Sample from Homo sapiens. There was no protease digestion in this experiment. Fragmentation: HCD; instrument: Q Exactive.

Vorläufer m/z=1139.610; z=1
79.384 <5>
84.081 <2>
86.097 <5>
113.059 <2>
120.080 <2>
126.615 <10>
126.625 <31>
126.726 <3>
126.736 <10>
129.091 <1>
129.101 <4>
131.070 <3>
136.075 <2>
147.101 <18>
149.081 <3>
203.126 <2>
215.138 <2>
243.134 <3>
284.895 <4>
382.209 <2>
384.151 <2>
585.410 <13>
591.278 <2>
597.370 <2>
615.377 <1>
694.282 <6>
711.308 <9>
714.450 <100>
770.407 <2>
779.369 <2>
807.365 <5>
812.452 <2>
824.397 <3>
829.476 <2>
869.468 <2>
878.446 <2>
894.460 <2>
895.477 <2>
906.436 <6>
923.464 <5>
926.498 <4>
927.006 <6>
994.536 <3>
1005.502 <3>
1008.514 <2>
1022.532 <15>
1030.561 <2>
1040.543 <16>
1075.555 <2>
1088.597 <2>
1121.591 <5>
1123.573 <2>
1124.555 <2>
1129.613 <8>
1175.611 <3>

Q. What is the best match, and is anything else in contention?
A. FYDERIVVV
How sure: 0.99

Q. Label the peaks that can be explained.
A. 86.097: imm L/I, 120.080: imm F, 136.075: imm Y, 585.410: y5, 694.282: b5-NH3, 711.308: b5, 714.450: y6, 807.365: b6-NH3, 812.452: y7-NH3, 824.397: b6, 829.476: y7, 906.436: b7-NH3, 923.464: b7, 994.536: a8, 1005.502: b8-NH3, 1022.532: b8, 1121.591: parent-H2O

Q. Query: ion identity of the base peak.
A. m/z: 714.450 | Ion: y6 | Description: the last 6 residues (ERIVVV), charge 1+

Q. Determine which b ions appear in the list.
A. b5, b6, b7 and b8.

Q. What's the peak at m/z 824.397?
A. m/z 824.397 is labelled b6, which refers to the first 6 residues (FYDERI), charge 1+.

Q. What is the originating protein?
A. Disco-interacting protein 2 homolog B (DIP2B, Q9P265), residues 854 to 862.